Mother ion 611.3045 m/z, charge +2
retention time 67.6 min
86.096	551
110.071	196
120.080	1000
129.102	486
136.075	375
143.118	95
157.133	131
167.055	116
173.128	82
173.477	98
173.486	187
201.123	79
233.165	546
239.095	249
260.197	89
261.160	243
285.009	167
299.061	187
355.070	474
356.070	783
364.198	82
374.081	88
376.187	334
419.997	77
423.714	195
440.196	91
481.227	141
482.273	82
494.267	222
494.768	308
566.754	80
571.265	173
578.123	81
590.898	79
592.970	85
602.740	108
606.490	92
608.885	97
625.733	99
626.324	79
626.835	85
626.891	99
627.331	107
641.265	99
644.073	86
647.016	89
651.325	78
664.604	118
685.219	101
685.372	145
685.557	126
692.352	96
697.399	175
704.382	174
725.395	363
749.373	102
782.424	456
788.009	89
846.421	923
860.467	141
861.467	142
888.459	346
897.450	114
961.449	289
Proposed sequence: FLDPGGPMM(ox)KL
Match probability: 60%
Also possible: FLDPGGPM(ox)MKL (prob. 35%)
Protein match: Sphingomyelin phosphodiesterase 4 (SMPD4, Q9NXE4) | Location: 125-135 | Protein's organism: Homo sapiens
Explained peaks, taking the likeliest candidate:
120.080  imm. F
846.421  y8
86.096  imm. L/I
233.165  a2
782.424  y8-CH4SO
376.187  b3
961.449  y9
261.160  b2
423.714  y8^2
685.372  y7-CH4SO
481.227  y9^2
897.450  y9-CH4SO
749.373  y7
692.352  y6
440.196  int PGGPM
260.197  y2

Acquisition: Material from Homo sapiens was analysed. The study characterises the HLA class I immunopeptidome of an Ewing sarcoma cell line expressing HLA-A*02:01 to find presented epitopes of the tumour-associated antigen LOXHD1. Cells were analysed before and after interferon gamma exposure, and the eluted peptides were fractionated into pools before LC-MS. Sample details: run type: fraction series; strain: SK-N-MC expressing HLA-A*02:01; material: cells; health: Ewing sarcoma; treatment: interferon gamma; dose: 100 IU/mL; time: 24 h; extract: HLA class I peptides (bb7.2 immunoprecipitation); fraction: 8. These peptides were analyzed without prior protease digestion. Precursors were fragmented using HCD; instrument: Orbitrap Fusion.